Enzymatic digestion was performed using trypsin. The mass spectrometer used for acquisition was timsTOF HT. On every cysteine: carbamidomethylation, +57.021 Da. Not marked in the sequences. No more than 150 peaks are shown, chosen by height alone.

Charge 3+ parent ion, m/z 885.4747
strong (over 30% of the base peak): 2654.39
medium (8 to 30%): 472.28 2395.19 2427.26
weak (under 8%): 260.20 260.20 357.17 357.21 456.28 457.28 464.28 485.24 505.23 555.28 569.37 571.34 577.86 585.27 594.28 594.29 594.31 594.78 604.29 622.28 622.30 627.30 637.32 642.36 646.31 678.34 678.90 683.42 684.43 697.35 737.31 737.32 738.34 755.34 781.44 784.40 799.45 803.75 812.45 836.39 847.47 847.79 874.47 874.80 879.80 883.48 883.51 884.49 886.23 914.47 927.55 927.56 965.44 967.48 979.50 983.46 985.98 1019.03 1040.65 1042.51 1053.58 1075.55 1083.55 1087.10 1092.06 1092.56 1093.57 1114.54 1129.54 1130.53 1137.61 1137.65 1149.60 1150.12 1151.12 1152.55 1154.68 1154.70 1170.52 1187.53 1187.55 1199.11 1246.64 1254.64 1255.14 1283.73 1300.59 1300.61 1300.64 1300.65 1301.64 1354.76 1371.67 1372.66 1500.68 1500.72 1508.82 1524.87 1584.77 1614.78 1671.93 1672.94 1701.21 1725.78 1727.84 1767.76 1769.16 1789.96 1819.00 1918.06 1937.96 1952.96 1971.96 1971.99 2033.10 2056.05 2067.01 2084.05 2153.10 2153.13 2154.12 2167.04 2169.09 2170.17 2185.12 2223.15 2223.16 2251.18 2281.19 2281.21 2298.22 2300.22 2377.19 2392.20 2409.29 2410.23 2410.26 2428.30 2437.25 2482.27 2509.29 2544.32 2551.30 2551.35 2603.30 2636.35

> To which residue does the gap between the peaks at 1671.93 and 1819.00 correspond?
Observed 147.07, residue mass 147.07, matched to phenylalanine (F).

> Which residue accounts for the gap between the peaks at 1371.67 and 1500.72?
Delta = 129.05; match: glutamate (E) (residue mass 129.04).

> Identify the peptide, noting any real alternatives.
NIEQHDVFFGIAENLKDLVPDIK (99%)

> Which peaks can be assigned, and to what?
y2+ at 260.20 | b3+ at 357.17 | y3-H2O+ at 357.21 | y8++ at 464.28 | y4+ at 472.28 | b4+ at 485.24 | y5+ at 571.34 | b10-H2O++ at 585.27 | b10++ at 594.28 | b10++ 13C at 594.78 | b5-H2O+ at 604.29 | b5+ at 622.30 | y11++ at 642.36 | b6+ at 737.32 | y7-H2O+ at 781.44 | y7+ at 799.45 | b7+ at 836.39 | prec-NH3+++ at 879.80 | y8+ at 927.55 | b8-H2O+ at 965.44 | b8+ at 983.46 | b17++ at 985.98 | y9+ at 1040.65 | b18++ at 1042.51 | b19-NH3++ at 1083.55 | b19++ at 1092.06 | b19++ 13C at 1092.56 | b9+ at 1130.53 | y10-NH3+ at 1137.65 | y20++ at 1149.60 | y10+ at 1154.68 | b10-NH3+ at 1170.52 | b10+ at 1187.55 | b22++ at 1254.64 | b22++ 13C at 1255.14 | y11+ at 1283.73 | b11+ at 1300.64 | b11+ 13C at 1301.64 | y12+ at 1354.76 | b12+ at 1371.67 | b13+ at 1500.72 | y14+ at 1524.87 | y15+ at 1671.93 | y15+ 13C at 1672.94 | b15+ at 1727.84 | y16+ at 1819.00 | y17+ at 1918.06 | b17-H2O+ at 1952.96 | y18+ at 2033.10 | a18+ at 2056.05 | b18-NH3+ at 2067.01 | b18+ at 2084.05 | y19-NH3+ at 2153.13 | y19+ at 2170.17 | y20-NH3+ at 2281.19 | y20+ at 2298.22 | b21-H2O+ at 2377.19 | b21+ at 2395.19 | y21-NH3+ at 2410.23 | y21+ at 2427.26 | prec+ at 2654.39